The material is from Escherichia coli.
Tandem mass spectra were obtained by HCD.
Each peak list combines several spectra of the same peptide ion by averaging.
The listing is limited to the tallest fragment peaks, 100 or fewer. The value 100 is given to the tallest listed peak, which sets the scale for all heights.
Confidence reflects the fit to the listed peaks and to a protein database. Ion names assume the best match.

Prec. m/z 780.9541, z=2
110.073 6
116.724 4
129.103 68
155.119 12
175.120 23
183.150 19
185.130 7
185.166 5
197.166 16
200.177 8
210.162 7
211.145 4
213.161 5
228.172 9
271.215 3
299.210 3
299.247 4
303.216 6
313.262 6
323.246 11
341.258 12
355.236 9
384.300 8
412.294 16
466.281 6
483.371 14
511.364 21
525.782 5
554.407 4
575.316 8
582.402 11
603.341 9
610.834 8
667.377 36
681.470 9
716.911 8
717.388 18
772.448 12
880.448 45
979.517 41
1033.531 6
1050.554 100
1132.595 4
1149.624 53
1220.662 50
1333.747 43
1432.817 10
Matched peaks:
* 110.073 = imm. H
* 175.120 = y1+
* 185.130 = int(LA)
* 185.166 = int(VL-CO)
* 200.177 = a2+
* 210.162 = b2-H2O+
* 211.145 = b2-NH3+
* 213.161 = int(VL)
* 228.172 = b2+
* 303.216 = y2+
* 313.262 = a3+
* 323.246 = b3-H2O+
* 341.258 = b3+
* 355.236 = int(LAVA)
* 384.300 = a4+
* 412.294 = b4+
* 466.281 = y3+
* 483.371 = a5+
* 511.364 = b5+
* 525.782 = y8++
* 554.407 = a6+
* 575.316 = y9++
* 582.402 = b6+
* 603.341 = y4+
* 610.834 = y10++
* 667.377 = y11++
* 681.470 = b7+
* 716.911 = y12++
* 717.388 = y5+
* 772.448 = prec-NH3++
* 880.448 = y6+
* 979.517 = y7+
* 1033.531 = y8-NH3+
* 1050.554 = y8+
* 1132.595 = y9-NH3+
* 1149.624 = y9+
* 1220.662 = y10+
* 1333.747 = y11+
* 1432.817 = y12+
Hits:
#1 KVLAVAVYNHYKR (confident)
Monoisotopic mass: 1559.8936 Da
Intensity explained: 84%
Backbone bonds with an ion: 12 of 12
Protein match: ATP-dependent Clp protease ATP-binding subunit ClpX (clpX, P0A6H1)
Position in protein: 86-98